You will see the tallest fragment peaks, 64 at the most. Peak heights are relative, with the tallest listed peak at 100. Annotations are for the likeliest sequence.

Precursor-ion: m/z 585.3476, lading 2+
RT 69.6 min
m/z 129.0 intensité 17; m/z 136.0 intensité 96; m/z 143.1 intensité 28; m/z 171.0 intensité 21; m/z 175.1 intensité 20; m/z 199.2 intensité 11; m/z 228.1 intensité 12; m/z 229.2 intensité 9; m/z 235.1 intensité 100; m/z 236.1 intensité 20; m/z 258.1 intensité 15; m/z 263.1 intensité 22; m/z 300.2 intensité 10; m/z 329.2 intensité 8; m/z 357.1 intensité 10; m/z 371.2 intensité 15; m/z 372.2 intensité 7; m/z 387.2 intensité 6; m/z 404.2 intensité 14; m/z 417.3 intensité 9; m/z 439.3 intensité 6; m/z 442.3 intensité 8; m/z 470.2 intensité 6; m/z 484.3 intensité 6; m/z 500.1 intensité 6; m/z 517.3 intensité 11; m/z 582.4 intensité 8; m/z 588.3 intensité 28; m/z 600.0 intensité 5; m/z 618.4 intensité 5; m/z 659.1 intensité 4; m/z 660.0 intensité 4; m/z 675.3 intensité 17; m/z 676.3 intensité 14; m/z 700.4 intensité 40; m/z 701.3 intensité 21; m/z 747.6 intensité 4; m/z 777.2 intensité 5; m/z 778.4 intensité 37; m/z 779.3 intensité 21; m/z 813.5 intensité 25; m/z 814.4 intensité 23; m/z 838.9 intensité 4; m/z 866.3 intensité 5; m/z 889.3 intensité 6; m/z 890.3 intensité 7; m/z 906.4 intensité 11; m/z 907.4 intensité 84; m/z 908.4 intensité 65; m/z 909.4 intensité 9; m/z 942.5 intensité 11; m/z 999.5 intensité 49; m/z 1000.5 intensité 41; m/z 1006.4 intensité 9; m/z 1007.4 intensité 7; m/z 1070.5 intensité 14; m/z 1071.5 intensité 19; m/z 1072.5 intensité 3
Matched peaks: 175.1 y1 +R; 417.3 y3 +LE; 700.4 y6 +IGI; 813.5 y7 +L; 942.5 y8 +E; 999.5 y9 +G; 500.1 y9 2+; 1070.5 y10 +A; 171.0 b2 +VA; 228.1 b3 +G; 357.1 b4 +E; 470.2 b5 +L; 143.1 a2; 329.2 a4; 701.3 y6 isotope
ID: VAGELIGILER - 0.99
Mods: none; Elemental formula: C52H92N14O16; Calculated monoisotopic mass: 1168.6816 Da; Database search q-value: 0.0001; From protein: RNA helicase (ddx43.L, A0A8J1KNZ3); Protein's organism: Xenopus laevis; Order taken from the database: I6-I8, L9-E10

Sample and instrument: This one is from Xenopus laevis. Sample conditions: material: egg extract; extract: biotinylated H3.3 N-terminal tail peptide pull-down, streptavidin beads. The proteins were cleaved with trypsin. Instrument: Orbitrap Fusion (fragmentation by HCD). Low-resolution MS/MS; allow 0.5 m/z on fragment masses.